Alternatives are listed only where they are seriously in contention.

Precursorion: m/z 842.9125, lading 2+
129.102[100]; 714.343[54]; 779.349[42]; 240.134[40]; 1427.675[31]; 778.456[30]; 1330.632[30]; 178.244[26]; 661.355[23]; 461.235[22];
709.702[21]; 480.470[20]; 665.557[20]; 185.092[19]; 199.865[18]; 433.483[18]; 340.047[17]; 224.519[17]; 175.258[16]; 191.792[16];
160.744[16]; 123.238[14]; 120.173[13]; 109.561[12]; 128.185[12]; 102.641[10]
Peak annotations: 461.24 is y4, 661.36 is y6 +TV, 1330.63 is y12, 1427.68 is y13 +P, 714.34 is y13++, 129.10 is y1-H2O, 240.13 is b2-H2O
What it could be:
1. EKPSFGNYTTVEANK (0.90)
Modified residues: none
Elemental formula: C74H113N19O26
Calculated monoisotopic mass: 1683.8104 Da
Matched intensity: 46%
Bonds covered: 4 of 14
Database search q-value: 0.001
Neutral mass: 1683.810 Da

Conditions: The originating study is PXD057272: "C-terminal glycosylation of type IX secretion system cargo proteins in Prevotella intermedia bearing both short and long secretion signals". Taxonomy: Prevotella intermedia ATCC 25611 = DSM 20706. Sample details: strain: ATCC 25611; medium: brain-heart infusion and tryptic soy broth with hemin, vitamin K and cysteine; time: 24 h growth. Proteins were subjected to digestion with trypsin. Data acquired on Orbitrap Fusion Lumos.